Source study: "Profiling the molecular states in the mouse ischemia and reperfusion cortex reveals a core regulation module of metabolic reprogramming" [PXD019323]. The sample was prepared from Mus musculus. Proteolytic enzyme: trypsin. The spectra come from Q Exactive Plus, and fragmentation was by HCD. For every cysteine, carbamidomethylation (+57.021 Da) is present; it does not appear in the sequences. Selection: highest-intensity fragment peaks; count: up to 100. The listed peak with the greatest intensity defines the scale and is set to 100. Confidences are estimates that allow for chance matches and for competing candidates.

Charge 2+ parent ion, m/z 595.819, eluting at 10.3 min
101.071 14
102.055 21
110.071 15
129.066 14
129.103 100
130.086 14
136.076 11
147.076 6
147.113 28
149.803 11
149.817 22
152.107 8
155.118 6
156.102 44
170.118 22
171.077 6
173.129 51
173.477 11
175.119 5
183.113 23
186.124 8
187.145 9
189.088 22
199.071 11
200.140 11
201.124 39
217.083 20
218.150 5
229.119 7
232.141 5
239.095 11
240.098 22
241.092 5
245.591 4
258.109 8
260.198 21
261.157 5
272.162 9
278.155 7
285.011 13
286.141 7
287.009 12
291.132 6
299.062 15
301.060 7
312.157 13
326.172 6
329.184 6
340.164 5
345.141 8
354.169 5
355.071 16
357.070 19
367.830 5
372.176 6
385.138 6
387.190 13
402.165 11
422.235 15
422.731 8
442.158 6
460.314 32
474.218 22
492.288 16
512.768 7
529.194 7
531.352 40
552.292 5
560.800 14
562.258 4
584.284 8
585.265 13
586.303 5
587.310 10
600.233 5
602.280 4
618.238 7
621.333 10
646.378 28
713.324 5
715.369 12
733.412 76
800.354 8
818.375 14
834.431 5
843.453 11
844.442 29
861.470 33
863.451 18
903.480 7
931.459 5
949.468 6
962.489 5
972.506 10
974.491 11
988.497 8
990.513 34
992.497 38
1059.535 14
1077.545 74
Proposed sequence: ISEQSDAK[+72.0211]LK
Probability correct: 90%
Competing matches: -
Modifications: lactylation on K8
Monoisotopic mass: 1189.6190 Da
Share of listed intensity explained: 51%
Backbone bonds with an ion: 9 of 9
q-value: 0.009
Organism: Mus musculus
Order not shown by the fragments: none
Assignments:
y1	147.11
y2	260.20
y3	460.31
y4	531.35
y5	646.38
y6	733.41
y7	861.47
y8	990.51
y9	1077.55
b2	201.12
y1-H2O	129.10
y1-NH3	130.09
y7-H2O	843.45
y7-NH3	844.44
y7-H2O^2	422.24
y8-H2O	972.51
y9-H2O	1059.54
b2-H2O	183.11
b3-H2O	312.16
a2	173.13
parent-NH3^2	587.31
SEQ internal	345.14
DAK[+72.0211] internal	387.19
QSDA internal	402.17
SDAK[+72.0211] internal	474.22
imm. Q	101.07
imm. E	102.06